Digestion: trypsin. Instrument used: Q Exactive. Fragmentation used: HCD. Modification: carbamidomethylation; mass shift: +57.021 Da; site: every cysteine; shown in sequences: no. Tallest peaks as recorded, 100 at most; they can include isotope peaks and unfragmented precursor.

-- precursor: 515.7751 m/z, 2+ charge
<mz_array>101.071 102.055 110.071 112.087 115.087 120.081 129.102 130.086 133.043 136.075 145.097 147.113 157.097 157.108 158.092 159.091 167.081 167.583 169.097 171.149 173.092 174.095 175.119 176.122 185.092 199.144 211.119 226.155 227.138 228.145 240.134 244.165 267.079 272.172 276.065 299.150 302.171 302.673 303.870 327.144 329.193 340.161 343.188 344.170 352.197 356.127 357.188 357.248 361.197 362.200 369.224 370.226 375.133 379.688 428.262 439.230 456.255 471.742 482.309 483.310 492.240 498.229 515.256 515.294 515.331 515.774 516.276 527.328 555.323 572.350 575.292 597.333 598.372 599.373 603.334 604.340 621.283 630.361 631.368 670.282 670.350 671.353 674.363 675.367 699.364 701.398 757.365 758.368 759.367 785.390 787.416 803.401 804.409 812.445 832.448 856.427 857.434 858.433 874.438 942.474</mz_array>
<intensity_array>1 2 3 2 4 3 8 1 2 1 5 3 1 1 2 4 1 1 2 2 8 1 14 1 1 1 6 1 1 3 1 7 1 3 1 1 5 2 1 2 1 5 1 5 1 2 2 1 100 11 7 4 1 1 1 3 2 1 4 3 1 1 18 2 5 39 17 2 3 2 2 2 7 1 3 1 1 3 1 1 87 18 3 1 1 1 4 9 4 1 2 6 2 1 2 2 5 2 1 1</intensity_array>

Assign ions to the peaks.
102.06 -> imm(E), 112.09 -> imm(R-NH3), 157.11 -> y1-H2O, 158.09 -> y1-NH3, 159.09 -> imm(W), 171.15 -> int(VV-CO), 175.12 -> y1, 176.12 -> y1 13C, 199.14 -> int(VV), 211.12 -> b2-NH3, 228.15 -> b2, 329.19 -> a3, 340.16 -> b3-NH3, 343.19 -> y2-H2O, 344.17 -> y2-NH3, 357.19 -> b3, 361.20 -> y2, 362.20 -> y2 13C, 428.26 -> a4, 439.23 -> b4-NH3, 456.26 -> b4, 471.74 -> y7-NH3^2+, 515.77 -> precursor^2+, 516.28 -> precursor^2+ 13C, 527.33 -> a5, 555.32 -> b5, 575.29 -> y4, 670.35 -> b6, 671.35 -> b6 13C, 674.36 -> y5, 675.37 -> y5 13C, 785.39 -> y6-H2O, 803.40 -> y6, 804.41 -> y6 13C, 856.43 -> b7, 942.47 -> y7-NH3

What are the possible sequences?
AREVVDWR - 99%

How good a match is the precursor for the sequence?
Theoretical m/z = 515.7751, thus error = +0.1 ppm.

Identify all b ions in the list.
b2, b3, b4, b5, b6 and b7.

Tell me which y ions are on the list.
y1, y2, y4, y5 and y6.